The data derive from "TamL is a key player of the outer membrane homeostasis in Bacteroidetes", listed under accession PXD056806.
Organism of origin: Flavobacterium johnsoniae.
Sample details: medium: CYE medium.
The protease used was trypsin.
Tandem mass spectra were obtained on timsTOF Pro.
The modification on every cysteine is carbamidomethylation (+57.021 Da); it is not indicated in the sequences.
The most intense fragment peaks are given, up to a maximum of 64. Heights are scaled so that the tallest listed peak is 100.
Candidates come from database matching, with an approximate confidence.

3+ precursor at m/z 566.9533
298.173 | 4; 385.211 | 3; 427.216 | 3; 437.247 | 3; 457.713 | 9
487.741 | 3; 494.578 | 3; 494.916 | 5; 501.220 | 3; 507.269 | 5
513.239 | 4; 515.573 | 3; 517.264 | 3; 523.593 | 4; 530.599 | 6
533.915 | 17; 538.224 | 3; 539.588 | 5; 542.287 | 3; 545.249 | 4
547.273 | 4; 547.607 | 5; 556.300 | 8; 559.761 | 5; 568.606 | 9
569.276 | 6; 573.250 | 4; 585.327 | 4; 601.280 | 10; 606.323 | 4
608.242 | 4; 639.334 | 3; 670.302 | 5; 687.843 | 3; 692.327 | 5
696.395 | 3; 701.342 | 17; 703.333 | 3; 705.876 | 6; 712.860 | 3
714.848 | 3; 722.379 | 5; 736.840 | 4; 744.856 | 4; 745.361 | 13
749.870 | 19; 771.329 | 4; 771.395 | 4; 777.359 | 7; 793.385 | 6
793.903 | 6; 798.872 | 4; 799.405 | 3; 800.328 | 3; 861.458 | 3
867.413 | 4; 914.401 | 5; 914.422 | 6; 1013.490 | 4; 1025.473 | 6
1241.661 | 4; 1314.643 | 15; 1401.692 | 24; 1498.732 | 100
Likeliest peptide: ISPSLSTVHMEDINR (confident, 99%)
Mods: none; Molecular formula: C71H119N21O25S; Share of listed intensity explained: 51%; Backbone bonds with an ion: 10 of 14; Protein's organism: Flavobacterium johnsoniae
Peaks accounted for: b3 298.17, b4 385.21, y7++ 457.71, y4 517.26, b6 585.33, y10++ 601.28, y12-H2O++ 692.33, y12++ 701.34, y13++ 749.87, y6 777.36, y14++ 793.39, y7 914.42, y8 1013.49, y11 1314.64, y12 1401.69, y13 1498.73